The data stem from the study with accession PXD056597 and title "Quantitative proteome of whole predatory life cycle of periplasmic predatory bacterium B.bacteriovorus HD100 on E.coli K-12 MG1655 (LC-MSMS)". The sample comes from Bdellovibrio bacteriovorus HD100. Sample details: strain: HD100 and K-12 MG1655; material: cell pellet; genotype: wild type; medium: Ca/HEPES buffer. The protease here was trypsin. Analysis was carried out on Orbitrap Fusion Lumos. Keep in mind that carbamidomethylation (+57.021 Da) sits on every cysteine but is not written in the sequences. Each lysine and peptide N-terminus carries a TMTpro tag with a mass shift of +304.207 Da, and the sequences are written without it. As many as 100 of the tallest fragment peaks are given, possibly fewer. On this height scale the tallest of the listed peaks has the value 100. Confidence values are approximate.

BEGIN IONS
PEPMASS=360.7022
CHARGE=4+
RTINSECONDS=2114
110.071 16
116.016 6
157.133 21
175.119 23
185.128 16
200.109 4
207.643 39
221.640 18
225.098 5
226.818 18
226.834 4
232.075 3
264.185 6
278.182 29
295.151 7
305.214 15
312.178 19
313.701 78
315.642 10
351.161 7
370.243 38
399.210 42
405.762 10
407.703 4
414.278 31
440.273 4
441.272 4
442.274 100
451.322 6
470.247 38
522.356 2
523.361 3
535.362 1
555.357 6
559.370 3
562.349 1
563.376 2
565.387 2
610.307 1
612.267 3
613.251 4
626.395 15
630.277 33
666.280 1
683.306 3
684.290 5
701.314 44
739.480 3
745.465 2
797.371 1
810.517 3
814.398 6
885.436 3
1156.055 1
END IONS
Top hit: HIALACASHR
Certainty: almost certain, 99%
Modified residues: only the fixed ones | Elemental formula: C55[13C]7H103N19[15N]2O16S | Monoisotopic mass: 1438.7788 Da | Precursor mass error: +0.6 ppm | Explained intensity: 86% | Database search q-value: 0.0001 | Protein: Asparaginase (Bd2485, Q6MKB9) | Residues: 102-111 | Species: Bdellovibrio bacteriovorus | Measured neutral mass: 1438.780 Da | Residues whose order the peaks leave open: none
Fragment matches: {"110.071": "Imm-H", "157.133": "int IA-CO", "175.119": "y1", "185.128": "int IA", "200.109": "y3^2", "221.640": "b1^2", "225.098": "int SH", "232.075": "int AC", "278.182": "b2^2", "295.151": "y2-NH3", "305.214": "tag ion", "312.178": "y2", "313.701": "b3^2", "315.642": "y5^2", "351.161": "y6^2", "370.243": "b4^2", "399.210": "y3", "405.762": "b5^2", "407.703": "y7^2", "414.278": "a1", "442.274": "b1", "470.247": "y4", "555.357": "b2", "612.267": "y5-H2O", "613.251": "y5-NH3", "626.395": "b3", "630.277": "y5", "683.306": "y6-H2O", "684.290": "y6-NH3", "701.314": "y6", "739.480": "b4", "797.371": "y7-NH3", "810.517": "b5", "814.398": "y7", "885.436": "y8"}